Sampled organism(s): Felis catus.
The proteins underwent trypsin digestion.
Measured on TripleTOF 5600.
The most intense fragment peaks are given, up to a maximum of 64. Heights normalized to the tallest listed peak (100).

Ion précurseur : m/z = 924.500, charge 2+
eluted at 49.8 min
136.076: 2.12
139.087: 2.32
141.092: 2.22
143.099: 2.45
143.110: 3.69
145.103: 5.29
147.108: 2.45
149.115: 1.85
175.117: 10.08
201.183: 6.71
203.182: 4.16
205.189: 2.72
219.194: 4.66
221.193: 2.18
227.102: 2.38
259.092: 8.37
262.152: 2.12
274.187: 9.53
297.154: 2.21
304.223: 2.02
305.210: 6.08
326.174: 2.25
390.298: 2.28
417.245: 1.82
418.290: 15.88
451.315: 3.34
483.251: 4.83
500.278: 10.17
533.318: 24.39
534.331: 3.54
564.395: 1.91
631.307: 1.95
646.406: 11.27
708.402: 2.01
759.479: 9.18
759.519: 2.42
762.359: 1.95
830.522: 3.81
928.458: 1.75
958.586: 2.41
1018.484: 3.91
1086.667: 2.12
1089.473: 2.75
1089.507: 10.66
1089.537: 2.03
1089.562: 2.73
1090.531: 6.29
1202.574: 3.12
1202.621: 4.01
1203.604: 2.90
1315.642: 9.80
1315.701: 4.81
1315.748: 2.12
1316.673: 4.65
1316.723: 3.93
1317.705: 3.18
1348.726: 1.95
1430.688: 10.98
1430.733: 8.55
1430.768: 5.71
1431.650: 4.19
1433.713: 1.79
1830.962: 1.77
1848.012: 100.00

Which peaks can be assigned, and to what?
y1 = 175.117, y2 = 274.187, intact tag = 305.210, a1 = 390.298, b1 = 418.290, y4-NH3 = 483.251, y4 = 500.278, b2 = 533.318, b3 = 646.406, b4 = 759.479, y6 = 762.359, b5 = 830.522, b6 = 958.586, y8 = 1018.484, b7 = 1086.667, y9 = 1089.507, y10 = 1202.621, y11 = 1315.701, b9 = 1348.726, y12 = 1430.733

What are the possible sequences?
1. (itraq8)-LDLIAQQMMPEVR - confident

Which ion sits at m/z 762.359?
The peak at m/z 762.359 is y6: the last 6 residues (MMPEVR), charge 1+.

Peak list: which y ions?
y1, y2, y4, y6, y8, y9, y10, y11 and y12.

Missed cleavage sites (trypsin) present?
No.

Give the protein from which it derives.
ATPase H+ transporting V1 subunit E1 (ATP6V1E1, A0ABI7Z0R8), residues 200 to 212.